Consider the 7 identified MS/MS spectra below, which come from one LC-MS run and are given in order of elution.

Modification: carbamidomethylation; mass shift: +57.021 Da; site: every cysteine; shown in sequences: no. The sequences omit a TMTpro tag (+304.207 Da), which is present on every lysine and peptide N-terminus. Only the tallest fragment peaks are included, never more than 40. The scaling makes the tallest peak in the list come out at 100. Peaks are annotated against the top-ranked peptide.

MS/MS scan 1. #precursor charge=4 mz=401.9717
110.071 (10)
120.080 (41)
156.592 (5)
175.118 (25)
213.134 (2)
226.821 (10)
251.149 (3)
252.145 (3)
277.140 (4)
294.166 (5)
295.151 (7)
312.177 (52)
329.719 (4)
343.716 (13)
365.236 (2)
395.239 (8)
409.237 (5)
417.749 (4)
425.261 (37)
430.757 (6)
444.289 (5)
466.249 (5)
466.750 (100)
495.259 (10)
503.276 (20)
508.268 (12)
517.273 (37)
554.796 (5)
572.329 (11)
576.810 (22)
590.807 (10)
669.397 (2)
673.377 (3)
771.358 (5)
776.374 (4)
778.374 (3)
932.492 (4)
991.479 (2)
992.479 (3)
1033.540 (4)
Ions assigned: 175.118 y1 +R, 312.177 y2 +H, 156.592 y2++, 425.261 y3 +I, 213.134 y3++, 572.329 y4 +F, 673.377 y5 +T, 343.716 b3++ +RPQ, 409.237 b4++ +M, 932.492 b5 +D, 466.750 b5++, 1033.540 b6 +T, 517.273 b6++, 590.807 b7++ +F, 294.166 y2-H2O, 295.151 y2-NH3, 669.397 b3-NH3, 508.268 b6-H2O++, 251.149 internal-IH, 110.071 H immonium, 120.080 F immonium
Leading candidate: RPQMDTFIHR
Probability: 0.99
Could also be: none
Formula: C64[13C]7H114N20[15N]2O18S; Bonds covered: 7 of 9

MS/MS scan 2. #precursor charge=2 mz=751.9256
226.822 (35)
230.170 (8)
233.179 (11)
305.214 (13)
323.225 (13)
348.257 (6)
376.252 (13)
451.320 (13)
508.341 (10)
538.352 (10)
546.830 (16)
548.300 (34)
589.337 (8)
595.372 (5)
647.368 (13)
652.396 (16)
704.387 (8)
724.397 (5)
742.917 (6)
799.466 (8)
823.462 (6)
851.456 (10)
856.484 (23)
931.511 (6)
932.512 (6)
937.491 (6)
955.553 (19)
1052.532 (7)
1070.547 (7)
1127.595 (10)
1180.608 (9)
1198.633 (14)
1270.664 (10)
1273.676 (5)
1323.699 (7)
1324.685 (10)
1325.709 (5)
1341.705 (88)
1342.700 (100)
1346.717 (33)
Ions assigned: 451.320 y1 +K, 508.341 y2 +G, 595.372 y3 +S, 652.396 y4 +G, 799.466 y5 +F, 856.484 y6 +G, 955.553 y7 +V, 1127.595 y9 +GD, 376.252 b1 +A, 548.300 b3 +GD, 647.368 b4 +V, 704.387 b5 +G, 851.456 b6 +F, 1052.532 b9 +GSG, 348.257 a1, 823.462 a6, 742.917 precursor-H2O++, 305.214 tag ion
Leading candidate: AGDVGFGSGK
Probability: 0.99
Could also be: none
Formula: C54[13C]14H109N13[15N]4O20; Bonds covered: 8 of 9

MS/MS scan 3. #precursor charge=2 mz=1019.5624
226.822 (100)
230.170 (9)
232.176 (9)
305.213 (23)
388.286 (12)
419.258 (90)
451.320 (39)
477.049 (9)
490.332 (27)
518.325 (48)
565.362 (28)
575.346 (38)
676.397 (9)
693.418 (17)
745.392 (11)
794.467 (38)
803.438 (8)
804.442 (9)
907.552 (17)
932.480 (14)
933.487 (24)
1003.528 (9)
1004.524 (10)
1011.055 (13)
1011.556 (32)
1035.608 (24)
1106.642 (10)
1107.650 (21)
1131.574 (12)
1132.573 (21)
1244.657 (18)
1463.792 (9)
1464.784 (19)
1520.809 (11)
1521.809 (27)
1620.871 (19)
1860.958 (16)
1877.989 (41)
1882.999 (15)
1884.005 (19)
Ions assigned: 451.320 y1 +K, 565.362 y2 +N, 693.418 y3 +Q, 794.467 y4 +T, 907.552 y5 +L, 1035.608 y7 +GA, 1106.642 y8 +A, 1463.792 y11 +PME, 1520.809 y12 +G, 419.258 b1 +N, 518.325 b2 +V, 575.346 b3 +G, 803.438 b5 +PM, 932.480 b6 +E, 1003.528 b7 +A, 1131.574 b9 +GA, 1244.657 b10 +L, 676.397 y3-NH3, 490.332 a2, 1011.055 precursor-NH3++, 305.213 tag ion, 804.442 b5 isotope, 1004.524 b7 isotope
Leading candidate: NVGPMEAGALTQNK
Probability: 0.99
Could also be: none
Formula: C75[13C]14H150N20[15N]4O27S; Bonds covered: 11 of 13

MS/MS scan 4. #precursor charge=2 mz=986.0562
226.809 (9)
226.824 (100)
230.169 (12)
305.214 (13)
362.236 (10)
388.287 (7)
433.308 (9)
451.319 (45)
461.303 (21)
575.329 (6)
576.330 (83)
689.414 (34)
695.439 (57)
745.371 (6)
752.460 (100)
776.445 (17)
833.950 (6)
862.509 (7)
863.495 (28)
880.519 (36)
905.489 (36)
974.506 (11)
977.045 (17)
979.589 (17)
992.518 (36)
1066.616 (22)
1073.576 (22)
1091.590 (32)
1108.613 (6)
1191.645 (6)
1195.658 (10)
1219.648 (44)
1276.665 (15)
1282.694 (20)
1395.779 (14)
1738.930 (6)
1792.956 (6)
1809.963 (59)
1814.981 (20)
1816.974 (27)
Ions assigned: 451.319 y1 +K, 695.439 y3 +PF, 752.460 y4 +G, 880.519 y5 +Q, 979.589 y6 +V, 1066.616 y7 +S, 1195.658 y8 +E, 1282.694 y9 +S, 1395.779 y10 +I, 362.236 b1 +G, 461.303 b2 +V, 576.330 b3 +D, 689.414 b4 +I, 776.445 b5 +S, 905.489 b6 +E, 992.518 b7 +S, 1091.590 b8 +V, 1219.648 b9 +Q, 1276.665 b10 +G, 863.495 y5-NH3, 974.506 b7-H2O, 1073.576 b8-H2O, 433.308 a2, 1191.645 a9, 977.045 precursor-H2O++, 305.214 tag ion
Leading candidate: GVDISESVQGPFK
Probability: 0.99
Could also be: none
Formula: C76[13C]14H145N17[15N]4O27; Bonds covered: 11 of 12

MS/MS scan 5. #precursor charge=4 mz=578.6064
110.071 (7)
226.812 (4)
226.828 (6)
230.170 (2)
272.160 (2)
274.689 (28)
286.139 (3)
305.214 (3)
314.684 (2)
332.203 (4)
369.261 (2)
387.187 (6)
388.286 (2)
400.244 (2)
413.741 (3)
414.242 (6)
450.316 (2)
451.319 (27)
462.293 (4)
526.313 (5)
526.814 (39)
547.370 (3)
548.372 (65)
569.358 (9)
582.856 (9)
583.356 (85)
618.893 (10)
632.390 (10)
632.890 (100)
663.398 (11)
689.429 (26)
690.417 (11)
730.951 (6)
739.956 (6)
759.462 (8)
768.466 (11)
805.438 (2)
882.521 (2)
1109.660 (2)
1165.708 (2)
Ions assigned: 451.319 y1 +K, 548.372 y2 +P, 274.689 y2++, 663.398 y3 +D, 332.203 y3++, 369.261 b1++ +K, 462.293 b3++ +GE, 526.814 b4++ +E, 1165.708 b5 +L, 583.356 b5++, 632.890 b6++ +V, 689.429 b7++ +I, 739.956 b8++ +T, 768.466 b9++ +G, 882.521 b11++ +ID, 759.462 y4-NH3, 730.951 b8-H2O++, 272.160 internal-ITG, 286.139 internal-GID, 387.187 internal-TGID, 305.214 tag ion
Leading candidate: KGEELVITGIDPK
Probability: 0.99
Could also be: none
Formula: C86[13C]21H182N18[15N]6O30; Bonds covered: 11 of 12

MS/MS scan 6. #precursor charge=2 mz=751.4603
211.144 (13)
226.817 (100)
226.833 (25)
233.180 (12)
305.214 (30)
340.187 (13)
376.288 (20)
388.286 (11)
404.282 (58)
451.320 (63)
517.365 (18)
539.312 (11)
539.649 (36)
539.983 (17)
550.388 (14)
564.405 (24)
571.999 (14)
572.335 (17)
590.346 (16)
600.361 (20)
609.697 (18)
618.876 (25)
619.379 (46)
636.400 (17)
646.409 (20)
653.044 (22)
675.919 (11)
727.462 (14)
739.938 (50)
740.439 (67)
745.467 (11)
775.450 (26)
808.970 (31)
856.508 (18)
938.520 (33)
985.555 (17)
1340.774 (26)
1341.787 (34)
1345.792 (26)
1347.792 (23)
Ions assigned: 451.320 y1 +K, 564.405 y2 +L, 727.462 y3 +Y, 856.508 y4 +E, 985.555 y5 +E, 404.282 b1 +V, 517.365 b2 +I, 646.409 b3 +E, 775.450 b4 +E, 938.520 b5 +Y, 376.288 a1, 305.214 tag ion
Leading candidate: VIEEYLK
Probability: 0.99
Could also be: none
Formula: C58[13C]14H118N10[15N]4O19; Bonds covered: 6 of 6

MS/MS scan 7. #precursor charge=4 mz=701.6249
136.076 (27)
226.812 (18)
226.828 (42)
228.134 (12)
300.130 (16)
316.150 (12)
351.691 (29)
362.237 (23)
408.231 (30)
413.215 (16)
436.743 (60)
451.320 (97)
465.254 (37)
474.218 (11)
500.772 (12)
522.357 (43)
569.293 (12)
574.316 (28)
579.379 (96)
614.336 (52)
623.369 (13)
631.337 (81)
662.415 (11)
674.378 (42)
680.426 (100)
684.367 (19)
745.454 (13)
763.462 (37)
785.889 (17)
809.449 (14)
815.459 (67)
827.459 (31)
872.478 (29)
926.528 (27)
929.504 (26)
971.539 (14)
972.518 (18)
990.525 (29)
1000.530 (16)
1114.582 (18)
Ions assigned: 451.320 y1 +K, 522.357 y2 +A, 579.379 y3 +G, 680.426 y4 +T, 827.459 y5 +M(ox), 990.525 y6 +Y, 362.237 b1 +G, 574.316 b3 +PD, 631.337 b4 +G, 815.459 b6 +AL, 872.478 b7 +G, 929.504 b8 +G, 1000.530 b9 +A, 1114.582 b10 +N, 662.415 y4-H2O, 763.462 y5-CH4SO, 809.449 y5-H2O, 926.528 y6-CH4SO, 972.518 y6-H2O, 684.367 b5-H2O, 228.134 internal-NL, 300.130 internal-GGAN, 316.150 internal-SDL, 136.076 Y immonium
Leading candidate: GPDGALGGANLGTSDLLYM(ox)TGAK
Probability: 0.99
Could also be: none
Formula: C109[13C]14H201N27[15N]4O40S; Bonds covered: 14 of 22

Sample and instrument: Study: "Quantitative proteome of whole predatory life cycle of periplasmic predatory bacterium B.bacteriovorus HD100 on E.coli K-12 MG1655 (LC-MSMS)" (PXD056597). The sample was taken from Bdellovibrio bacteriovorus HD100. The proteins underwent trypsin digestion. The peptides were measured on Orbitrap Fusion Lumos.